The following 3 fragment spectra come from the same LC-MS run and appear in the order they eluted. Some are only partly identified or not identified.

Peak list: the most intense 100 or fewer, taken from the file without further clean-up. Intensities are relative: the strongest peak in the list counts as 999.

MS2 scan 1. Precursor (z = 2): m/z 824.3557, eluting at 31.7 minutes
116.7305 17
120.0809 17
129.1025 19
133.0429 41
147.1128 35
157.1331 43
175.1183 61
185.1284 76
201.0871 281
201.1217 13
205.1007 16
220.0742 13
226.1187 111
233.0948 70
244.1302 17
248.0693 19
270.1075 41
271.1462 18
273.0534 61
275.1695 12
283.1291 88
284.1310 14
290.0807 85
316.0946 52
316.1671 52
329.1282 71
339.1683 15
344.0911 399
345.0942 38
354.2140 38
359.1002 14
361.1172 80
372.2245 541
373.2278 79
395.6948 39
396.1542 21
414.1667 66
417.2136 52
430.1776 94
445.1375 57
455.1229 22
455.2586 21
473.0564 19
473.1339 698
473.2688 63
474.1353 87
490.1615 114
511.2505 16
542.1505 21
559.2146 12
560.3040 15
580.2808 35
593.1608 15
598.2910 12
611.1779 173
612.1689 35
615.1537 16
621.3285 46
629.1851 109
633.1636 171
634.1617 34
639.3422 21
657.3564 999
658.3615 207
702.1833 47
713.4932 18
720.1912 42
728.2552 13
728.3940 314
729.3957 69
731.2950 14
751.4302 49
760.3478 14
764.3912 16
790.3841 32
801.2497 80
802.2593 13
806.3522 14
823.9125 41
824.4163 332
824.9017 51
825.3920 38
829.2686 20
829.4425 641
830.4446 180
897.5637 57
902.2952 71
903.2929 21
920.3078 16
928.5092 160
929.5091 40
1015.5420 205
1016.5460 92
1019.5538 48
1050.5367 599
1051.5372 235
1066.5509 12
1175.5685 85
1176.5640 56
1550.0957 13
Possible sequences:
1. C[Pyro-carbamidomethyl]EAEC[Carbamidomethyl]SVTAPSTPQK 75%
Fragment annotation: 147.1128 -> y1, 275.1695 -> y2, 372.2245 -> y3, 473.2688 -> y4, 560.3040 -> y5, 657.3564 -> y6, 728.3940 -> y7, 829.4425 -> y8, 928.5092 -> y9, 1015.5420 -> y10, 1175.5685 -> y11, 273.0534 -> b2, 344.0911 -> b3, 473.1339 -> b4, 633.1636 -> b5, 720.1912 -> b6, 920.3078 -> b8, 129.1025 -> y1-H2O, 354.2140 -> y3-H2O, 455.2586 -> y4-H2O, 639.3422 -> y6-H2O, 455.1229 -> b4-H2O, 615.1537 -> b5-H2O, 702.1833 -> b6-H2O, 801.2497 -> b7-H2O, 902.2952 -> b8-H2O, 316.0946 -> a3, 445.1375 -> a4, 201.0871 -> int. EA, 201.1217 -> int. VT, 220.0742 -> int. C[Carbamidomethyl]S-CO, 226.1187 -> int. PQ, 248.0693 -> int. C[Carbamidomethyl]S, 290.0807 -> int. EC[Carbamidomethyl], 361.1172 -> int. AEC[Carbamidomethyl], 490.1615 -> int. EAEC[Carbamidomethyl], 511.2505 -> int. PSTPQ, 133.0429 -> imm. C(cam), 345.0942 -> b3+i, 373.2278 -> y3+i, 474.1353 -> b4+i, 634.1617 -> b5+i, 658.3615 -> y6+i, 729.3957 -> y7+i, 802.2593 -> b7-H2O+i, 830.4446 -> y8+i, 903.2929 -> b8-H2O+i, 929.5091 -> y9+i, 1016.5460 -> y10+i, 1176.5640 -> y11+i

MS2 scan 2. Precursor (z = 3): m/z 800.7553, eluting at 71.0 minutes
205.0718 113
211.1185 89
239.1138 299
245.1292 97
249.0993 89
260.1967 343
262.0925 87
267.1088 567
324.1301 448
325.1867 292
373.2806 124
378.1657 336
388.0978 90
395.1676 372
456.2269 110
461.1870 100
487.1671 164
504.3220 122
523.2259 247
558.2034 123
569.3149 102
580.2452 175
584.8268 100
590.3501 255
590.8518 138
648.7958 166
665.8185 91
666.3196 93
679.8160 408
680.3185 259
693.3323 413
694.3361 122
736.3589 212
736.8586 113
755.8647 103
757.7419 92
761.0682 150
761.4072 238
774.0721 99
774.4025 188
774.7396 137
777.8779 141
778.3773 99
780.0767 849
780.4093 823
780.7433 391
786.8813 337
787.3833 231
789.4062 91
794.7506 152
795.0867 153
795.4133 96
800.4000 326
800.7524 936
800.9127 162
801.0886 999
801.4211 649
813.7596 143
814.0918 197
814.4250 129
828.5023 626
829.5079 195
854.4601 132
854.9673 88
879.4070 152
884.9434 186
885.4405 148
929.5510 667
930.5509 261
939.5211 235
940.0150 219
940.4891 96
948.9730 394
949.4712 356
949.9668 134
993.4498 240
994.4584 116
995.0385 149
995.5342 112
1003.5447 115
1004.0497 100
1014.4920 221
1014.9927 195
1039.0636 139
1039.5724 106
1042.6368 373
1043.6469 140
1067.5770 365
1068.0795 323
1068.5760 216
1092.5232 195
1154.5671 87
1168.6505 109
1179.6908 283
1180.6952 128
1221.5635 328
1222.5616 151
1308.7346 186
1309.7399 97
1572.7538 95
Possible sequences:
1. T[Formyl]HGAQGLWNVEHLTPVQMLLK 70%
2. [Formyl]-THGAQGLWNVEHLTPVQMLLK 10%
These differ only in where the modification sits.
Organism: Psylliodes chrysocephalus
Fragment annotation (best match): 260.1967 -> y2, 373.2806 -> y3, 504.3220 -> y4, 828.5023 -> y7, 929.5510 -> y8, 1042.6368 -> y9, 1179.6908 -> y10, 590.3501 -> y10²⁺, 1308.7346 -> y11, 854.4601 -> y14²⁺, 939.5211 -> y16²⁺, 1003.5447 -> y17²⁺, 1039.0636 -> y18²⁺, 1067.5770 -> y19²⁺, 757.7419 -> y20³⁺, 267.1088 -> b2, 324.1301 -> b3, 395.1676 -> b4, 523.2259 -> b5, 580.2452 -> b6, 693.3323 -> b7, 879.4070 -> b8, 993.4498 -> b9, 1092.5232 -> b10, 1221.5635 -> b11, 679.8160 -> b12²⁺, 736.3589 -> b13²⁺, 1572.7538 -> b14, 786.8813 -> b14²⁺, 884.9434 -> b16²⁺, 948.9730 -> b17²⁺, 1014.4920 -> b18²⁺, 995.0385 -> y17-NH3²⁺, 249.0993 -> b2-H2O, 777.8779 -> b14-H2O²⁺, 239.1138 -> a2, 794.7506 -> prec-H2O³⁺, 800.7524 -> prec³⁺, 325.1867 -> int. PVQ, 456.2269 -> int. PVQM, 569.3149 -> int. PVQML, 590.8518 -> y10²⁺+i, 680.3185 -> b12²⁺+i, 694.3361 -> b7+i, 736.8586 -> b13²⁺+i, 778.3773 -> b14-H2O²⁺+i, 787.3833 -> b14²⁺+i, 795.0867 -> prec-H2O³⁺+i, 801.0886 -> prec³⁺+i, 801.4211 -> prec³⁺+2i, 829.5079 -> y7+i, 854.9673 -> y14²⁺+i, 885.4405 -> b16²⁺+i, 930.5509 -> y8+i, 940.0150 -> y16²⁺+i, 949.4712 -> b17²⁺+i, 949.9668 -> b17²⁺+2i, 994.4584 -> b9+i, 995.5342 -> y17-NH3²⁺+i, 1004.0497 -> y17²⁺+i, 1014.9927 -> b18²⁺+i, 1039.5724 -> y18²⁺+i, 1043.6469 -> y9+i, 1068.0795 -> y19²⁺+i, 1068.5760 -> y19²⁺+2i, 1180.6952 -> y10+i, 1222.5616 -> b11+i, 1309.7399 -> y11+i

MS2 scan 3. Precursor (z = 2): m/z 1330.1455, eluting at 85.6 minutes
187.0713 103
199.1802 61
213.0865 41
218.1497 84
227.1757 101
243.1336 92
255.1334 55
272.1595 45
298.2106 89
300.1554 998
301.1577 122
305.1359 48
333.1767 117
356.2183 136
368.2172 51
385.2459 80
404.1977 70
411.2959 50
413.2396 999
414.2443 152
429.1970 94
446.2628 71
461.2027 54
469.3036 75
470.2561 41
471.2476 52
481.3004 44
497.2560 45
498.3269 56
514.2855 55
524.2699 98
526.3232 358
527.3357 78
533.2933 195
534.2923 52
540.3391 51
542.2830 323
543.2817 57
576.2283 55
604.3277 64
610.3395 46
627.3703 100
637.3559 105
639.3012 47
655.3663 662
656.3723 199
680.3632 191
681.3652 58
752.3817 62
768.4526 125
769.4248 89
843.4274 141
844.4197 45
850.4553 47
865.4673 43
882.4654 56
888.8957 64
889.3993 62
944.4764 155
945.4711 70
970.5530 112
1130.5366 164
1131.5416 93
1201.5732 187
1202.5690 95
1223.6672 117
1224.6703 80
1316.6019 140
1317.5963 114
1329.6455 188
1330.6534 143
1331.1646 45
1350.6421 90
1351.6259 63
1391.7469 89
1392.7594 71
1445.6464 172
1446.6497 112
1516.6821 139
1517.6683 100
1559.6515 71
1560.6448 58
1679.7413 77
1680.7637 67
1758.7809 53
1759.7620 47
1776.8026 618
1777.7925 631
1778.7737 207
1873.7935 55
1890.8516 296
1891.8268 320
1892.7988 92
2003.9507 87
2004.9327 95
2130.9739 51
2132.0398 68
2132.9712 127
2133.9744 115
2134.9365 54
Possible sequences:
1. DALLIEINPYAEDAGETYFSLDAK via the M+1 peak 99%
Modifications: none
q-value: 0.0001
Organism: Psylliodes chrysocephalus
Fragment annotation: 218.1497 -> y2, 333.1767 -> y3, 446.2628 -> y4, 533.2933 -> y5, 680.3632 -> y6, 843.4274 -> y7, 944.4764 -> y8, 1130.5366 -> y10, 1201.5732 -> y11, 1316.6019 -> y12, 1445.6464 -> y13, 1516.6821 -> y14, 1679.7413 -> y15, 1776.8026 -> y16, 888.8957 -> y16²⁺, 1890.8516 -> y17, 2132.9712 -> y19, 187.0713 -> b2, 300.1554 -> b3, 413.2396 -> b4, 526.3232 -> b5, 655.3663 -> b6, 768.4526 -> b7, 1758.7809 -> y16-H2O, 1759.7620 -> y16-NH3, 637.3559 -> b6-H2O, 865.4673 -> b8-NH3, 272.1595 -> a3, 385.2459 -> a4, 498.3269 -> a5, 627.3703 -> a6, 1329.6455 -> prec²⁺, 199.1802 -> int. LL-CO, 227.1757 -> int. LL, 243.1336 -> int. IE, 298.2106 -> int. ALL, 356.2183 -> int. LIE, 411.2959 -> int. ALLI, 461.2027 -> int. PYAE, 469.3036 -> int. LLIE, 576.2283 -> int. PYAED, 301.1577 -> b3+i, 414.2443 -> b4+i, 534.2923 -> y5+i, 656.3723 -> b6+i, 681.3652 -> y6+i, 889.3993 -> y16²⁺+i, 1131.5416 -> y10+i, 1202.5690 -> y11+i, 1317.5963 -> y12+i, 1446.6497 -> y13+i, 1777.7925 -> y16+i, 2133.9744 -> y19+i

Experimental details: Organism: Psylliodes chrysocephalus. The study asks whether the microRNA pathway regulates obligatory summer dormancy (aestivation) in the cabbage stem flea beetle. Female adults fed dsRNA against Dicer-1 and Drosha, or control dsRNA against GFP, were sampled before aestivation (5 days) and during aestivation (15 days), with controls also at 30 days. Whole-body proteomes were compared by label-free quantification. Sample details: material: whole body, adult females (pool of 4). Proteins were subjected to digestion with trypsin. Which instrument and fragmentation? Q Exactive and HCD.